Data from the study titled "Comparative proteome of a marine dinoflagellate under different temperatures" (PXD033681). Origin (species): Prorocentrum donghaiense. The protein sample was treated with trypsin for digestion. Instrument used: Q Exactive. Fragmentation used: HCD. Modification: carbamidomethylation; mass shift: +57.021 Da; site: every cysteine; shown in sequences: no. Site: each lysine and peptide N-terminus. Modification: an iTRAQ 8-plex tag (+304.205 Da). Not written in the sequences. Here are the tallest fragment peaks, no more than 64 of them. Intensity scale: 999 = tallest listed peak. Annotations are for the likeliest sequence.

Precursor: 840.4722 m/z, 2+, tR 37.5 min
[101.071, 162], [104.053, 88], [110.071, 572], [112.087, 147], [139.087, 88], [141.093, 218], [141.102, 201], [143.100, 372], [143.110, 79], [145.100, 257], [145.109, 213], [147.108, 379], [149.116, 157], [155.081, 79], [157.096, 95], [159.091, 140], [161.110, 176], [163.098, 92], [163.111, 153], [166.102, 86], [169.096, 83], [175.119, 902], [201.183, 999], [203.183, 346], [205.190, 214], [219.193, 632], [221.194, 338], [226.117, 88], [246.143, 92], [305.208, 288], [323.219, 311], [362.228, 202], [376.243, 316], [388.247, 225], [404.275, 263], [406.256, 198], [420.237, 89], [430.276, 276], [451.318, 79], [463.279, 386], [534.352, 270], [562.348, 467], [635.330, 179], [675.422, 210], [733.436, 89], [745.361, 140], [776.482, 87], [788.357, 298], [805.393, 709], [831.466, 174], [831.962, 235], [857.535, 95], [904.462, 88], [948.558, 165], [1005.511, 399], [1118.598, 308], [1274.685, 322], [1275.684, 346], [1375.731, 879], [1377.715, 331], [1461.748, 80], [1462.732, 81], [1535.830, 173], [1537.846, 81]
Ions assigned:
- 175.12: y1 +R
- 805.39: y8
- 904.46: y9 +V
- 1005.51: y10 +T
- 1118.60: y11 +I
- 1274.69: y13 +GV
- 406.26: b1 +T
- 463.28: b2 +G
- 562.35: b3 +V
- 776.48: b5 +IT
- 788.36: y8-NH3
- 857.54: b6-H2O
- 534.35: a3
- 831.47: precursor-H2O 2+
- 831.96: precursor-NH3 2+
- 101.07: Imm-Q
- 112.09: Imm-R-NH3
- 1275.68: y13 M+1
Rank 1: TGVITVPGSGFGQR - very strong, 99%
Calculated mass: 1678.9309 Da
Share of listed intensity explained: 34%
Bond coverage: 7 of 13
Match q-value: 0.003
Protein match: Aminotransferase class I/classII large domain-containing protein (PCOR1329_LOCUS25063, A0ABN9RZS3)
Residues the ladder does not order: P7-Q13